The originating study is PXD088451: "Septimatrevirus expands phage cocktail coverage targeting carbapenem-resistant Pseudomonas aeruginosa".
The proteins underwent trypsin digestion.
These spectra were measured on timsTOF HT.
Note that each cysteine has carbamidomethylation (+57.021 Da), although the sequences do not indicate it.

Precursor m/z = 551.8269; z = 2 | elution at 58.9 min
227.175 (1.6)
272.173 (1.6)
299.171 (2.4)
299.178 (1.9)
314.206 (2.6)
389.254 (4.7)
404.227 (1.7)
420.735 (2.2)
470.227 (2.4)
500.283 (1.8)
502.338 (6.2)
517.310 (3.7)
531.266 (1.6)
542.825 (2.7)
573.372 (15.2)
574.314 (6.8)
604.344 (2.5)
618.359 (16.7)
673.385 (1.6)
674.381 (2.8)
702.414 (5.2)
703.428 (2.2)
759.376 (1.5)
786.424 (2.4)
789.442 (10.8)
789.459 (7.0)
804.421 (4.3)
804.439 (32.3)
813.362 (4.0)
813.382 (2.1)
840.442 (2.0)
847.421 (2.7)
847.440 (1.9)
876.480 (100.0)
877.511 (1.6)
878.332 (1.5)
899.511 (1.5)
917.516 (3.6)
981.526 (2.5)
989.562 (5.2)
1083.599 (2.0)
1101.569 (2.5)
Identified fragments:
227.175: b2
314.206: b3
389.254: y3
502.338: y4
542.825: p-H2O 2+
573.372: y5
702.414: y6
789.442: y7
876.480: y8
989.562: y9
First choice: LISSEALTLR
Confidence in the match: very high, 99%
Modified residues: none; Molecular formula: C48H87N13O16; Calculated mass: 1101.6394 Da; Share of listed intensity explained: 55%; Cleavages seen: 7 of 9; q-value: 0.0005